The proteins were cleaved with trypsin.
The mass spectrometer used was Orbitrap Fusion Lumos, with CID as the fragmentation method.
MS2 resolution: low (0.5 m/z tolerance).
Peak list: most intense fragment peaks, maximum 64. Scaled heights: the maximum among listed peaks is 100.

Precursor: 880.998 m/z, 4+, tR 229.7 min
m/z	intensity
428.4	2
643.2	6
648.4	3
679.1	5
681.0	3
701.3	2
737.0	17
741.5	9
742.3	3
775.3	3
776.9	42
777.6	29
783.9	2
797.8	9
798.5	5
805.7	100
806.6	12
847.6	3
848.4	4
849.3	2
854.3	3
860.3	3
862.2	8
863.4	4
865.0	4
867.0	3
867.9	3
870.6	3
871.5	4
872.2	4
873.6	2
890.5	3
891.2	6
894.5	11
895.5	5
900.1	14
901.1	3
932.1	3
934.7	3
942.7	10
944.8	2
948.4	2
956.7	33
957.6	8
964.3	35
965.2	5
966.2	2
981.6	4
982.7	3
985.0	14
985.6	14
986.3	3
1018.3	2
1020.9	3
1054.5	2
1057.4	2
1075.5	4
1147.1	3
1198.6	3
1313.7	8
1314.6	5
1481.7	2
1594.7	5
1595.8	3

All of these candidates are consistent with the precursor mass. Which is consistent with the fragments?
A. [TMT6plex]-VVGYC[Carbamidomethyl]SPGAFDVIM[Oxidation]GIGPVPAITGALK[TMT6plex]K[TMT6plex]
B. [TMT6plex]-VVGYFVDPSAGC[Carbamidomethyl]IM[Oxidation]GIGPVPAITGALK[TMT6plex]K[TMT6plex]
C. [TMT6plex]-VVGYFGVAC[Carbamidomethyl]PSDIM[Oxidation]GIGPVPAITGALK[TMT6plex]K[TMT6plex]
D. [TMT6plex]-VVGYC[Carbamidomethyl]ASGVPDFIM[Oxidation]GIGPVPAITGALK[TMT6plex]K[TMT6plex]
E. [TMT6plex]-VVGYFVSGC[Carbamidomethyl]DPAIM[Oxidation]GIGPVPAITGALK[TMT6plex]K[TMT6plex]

E.

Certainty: 99%
Annotated peaks:
679.1,y9²⁺
776.9,y11²⁺
805.7,y12²⁺
890.5,y14²⁺
964.3,y15²⁺
737.0,y18³⁺
428.4,b2
648.4,b4
894.5,b6
981.6,b7
1198.6,b9
1313.7,b10
1481.7,b12
741.5,b12²⁺
1594.7,b13
797.8,b13²⁺
871.5,b14²⁺
900.1,b15²⁺
985.0,b17²⁺
956.7,b16²⁺ or y5-H2O
895.5,b6+i
982.7,b7+i
1314.6,b10+i
1595.8,b13+i